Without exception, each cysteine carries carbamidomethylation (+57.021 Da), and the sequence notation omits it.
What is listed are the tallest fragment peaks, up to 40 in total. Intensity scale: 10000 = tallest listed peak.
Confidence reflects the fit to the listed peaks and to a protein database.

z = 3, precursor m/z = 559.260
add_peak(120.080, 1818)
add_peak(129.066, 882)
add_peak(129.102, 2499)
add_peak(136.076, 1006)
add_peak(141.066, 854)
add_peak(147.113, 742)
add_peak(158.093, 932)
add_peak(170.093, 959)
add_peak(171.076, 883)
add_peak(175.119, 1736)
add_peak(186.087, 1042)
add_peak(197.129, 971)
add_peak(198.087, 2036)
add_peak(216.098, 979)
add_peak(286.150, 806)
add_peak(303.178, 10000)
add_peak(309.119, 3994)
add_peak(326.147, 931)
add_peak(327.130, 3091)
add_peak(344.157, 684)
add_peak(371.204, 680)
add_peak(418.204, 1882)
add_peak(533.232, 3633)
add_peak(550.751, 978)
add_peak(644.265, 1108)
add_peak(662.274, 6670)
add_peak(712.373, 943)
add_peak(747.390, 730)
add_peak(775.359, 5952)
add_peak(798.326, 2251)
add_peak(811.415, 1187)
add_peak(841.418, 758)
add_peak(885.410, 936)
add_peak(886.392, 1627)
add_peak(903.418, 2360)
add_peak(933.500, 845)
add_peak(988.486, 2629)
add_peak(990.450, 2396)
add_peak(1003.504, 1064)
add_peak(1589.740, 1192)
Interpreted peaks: imm. F = 120.08; y1-H2O = 129.10; y1 = 147.11; a2 = 158.09; b2 = 186.09; y3 = 371.20; y6 = 712.37; y7 = 841.42; y8 = 988.49
Likeliest peptide: ANSNDSVFENNISHK 90%
PTMs: none; Theoretical neutral mass: 1674.7598 Da; Cleavages seen: 6 of 14; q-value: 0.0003; Taxon: Schistosoma mansoni; Precursor neutral mass: 1674.758 Da; Residues the ladder does not order: A1-N2, S3-V7, N10-I12, S13-H14

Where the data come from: The origin of the sample is Schistosoma mansoni. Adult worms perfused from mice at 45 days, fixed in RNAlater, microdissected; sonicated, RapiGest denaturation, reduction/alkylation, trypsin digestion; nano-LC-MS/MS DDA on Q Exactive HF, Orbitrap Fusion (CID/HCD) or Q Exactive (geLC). The sample: material: esophageal fragment; time: adult, 45 days after mouse infection. Protease for the digest: trypsin.